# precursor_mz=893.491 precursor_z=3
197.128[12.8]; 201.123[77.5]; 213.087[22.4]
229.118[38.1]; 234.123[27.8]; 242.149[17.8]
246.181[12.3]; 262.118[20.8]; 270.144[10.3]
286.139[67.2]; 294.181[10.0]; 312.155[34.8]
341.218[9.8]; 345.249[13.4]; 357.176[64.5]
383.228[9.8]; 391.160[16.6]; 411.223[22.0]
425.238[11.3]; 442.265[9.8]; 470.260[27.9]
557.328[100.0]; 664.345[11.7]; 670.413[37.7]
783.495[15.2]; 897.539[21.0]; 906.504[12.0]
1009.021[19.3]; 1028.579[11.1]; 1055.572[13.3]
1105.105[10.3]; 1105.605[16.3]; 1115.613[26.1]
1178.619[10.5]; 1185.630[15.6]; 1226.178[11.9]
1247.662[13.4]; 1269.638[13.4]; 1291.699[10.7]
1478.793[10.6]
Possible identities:
1. DLGALVGVGPHALYTVSMNILPDVVK (almost certain)
Elemental formula: C122H200N30O35S
Bonds covered: 14 of 25
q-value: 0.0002
Protein: Amidohydrolase family, putative (COPRO5265_0712, B5Y8G3)
Protein's organism: Coprothermobacter proteolyticus
Measured neutral mass: 2677.451 Da
Stretches of unproven order: D1-L2, G7-L13, Y14-V16, P22-D23, V25-K26
Assigned peaks:
mz,ion
201.12,a2
213.09,int(PD)
229.12,b2
242.15,int(LGA)
246.18,y2
286.14,b3
312.16,int(PDV)
341.22,int(NIL)
345.25,y3
357.18,b4
411.22,int(PDVV)
425.24,int(LPDV)
442.27,y4-18
470.26,b5
557.33,y5
670.41,y6
783.50,y7
897.54,y8
1028.58,y9
1055.57,y20^2+
1105.11,y21^2+
1105.61,y21^2+ isotope
1115.61,y10
1478.79,y13

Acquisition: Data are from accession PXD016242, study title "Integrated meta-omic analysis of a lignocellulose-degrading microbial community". A cellulose-degrading, methane-producing microbial consortium (SEM1b) enriched from a biogas reactor was grown on spruce cellulose and sampled over its life cycle at eight time points in triplicate flasks. Metaproteomics, with metatranscriptomics and metabolomics, was used to estimate absolute protein and RNA levels and protein-to-RNA ratios per population over time. Conditions of this sample: organism: SEM1b microbial consortium (Ruminiclostridium thermocellum, Coprothermobacter proteolyticus, Methanothermobacter thermautotrophicus and others); material: cells from culture; medium: spruce cellulose medium; time: 18 h. Digested with trypsin. Instrument: Q Exactive; fragmentation: HCD.